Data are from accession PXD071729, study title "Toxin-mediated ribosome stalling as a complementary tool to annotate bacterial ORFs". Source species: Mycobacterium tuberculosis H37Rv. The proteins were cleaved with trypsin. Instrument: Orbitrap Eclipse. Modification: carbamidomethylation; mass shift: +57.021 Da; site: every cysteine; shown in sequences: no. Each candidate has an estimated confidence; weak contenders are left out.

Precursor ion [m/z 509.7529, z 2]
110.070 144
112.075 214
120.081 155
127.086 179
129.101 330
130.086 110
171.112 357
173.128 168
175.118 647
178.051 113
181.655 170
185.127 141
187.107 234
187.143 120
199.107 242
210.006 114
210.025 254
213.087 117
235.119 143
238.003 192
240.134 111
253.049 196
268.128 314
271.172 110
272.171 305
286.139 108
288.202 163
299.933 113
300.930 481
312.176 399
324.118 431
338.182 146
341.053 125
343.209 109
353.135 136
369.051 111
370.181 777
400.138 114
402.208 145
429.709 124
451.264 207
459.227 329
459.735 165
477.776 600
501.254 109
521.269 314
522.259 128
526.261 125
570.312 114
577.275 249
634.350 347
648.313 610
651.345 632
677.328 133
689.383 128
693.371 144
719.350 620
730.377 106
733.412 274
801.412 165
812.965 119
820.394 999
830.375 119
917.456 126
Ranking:
1) TPTAAECLR, near certain, 99%
Modified residues: only the fixed ones; Molecular formula: C41H71N13O15S; Theoretical neutral mass: 1017.4913 Da; Intensity explained: 29%; Bonds covered: 7 of 8; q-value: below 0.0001; Source protein: Glycosyltransferase involved in cell wall biogenesis (Rv0540, O06406); Organism: Mycobacterium tuberculosis; Neutral mass: 1017.491 Da; Stretches of unproven order: E6-C7
Fragment assignments:
* 175.118 = y1
* 288.202 = y2
* 577.275 = y4
* 648.313 = y5
* 719.350 = y6
* 820.394 = y7
* 917.456 = y8
* 459.227 = y8²⁺
* 199.107 = b2
* 271.172 = y2-NH3
* 171.112 = a2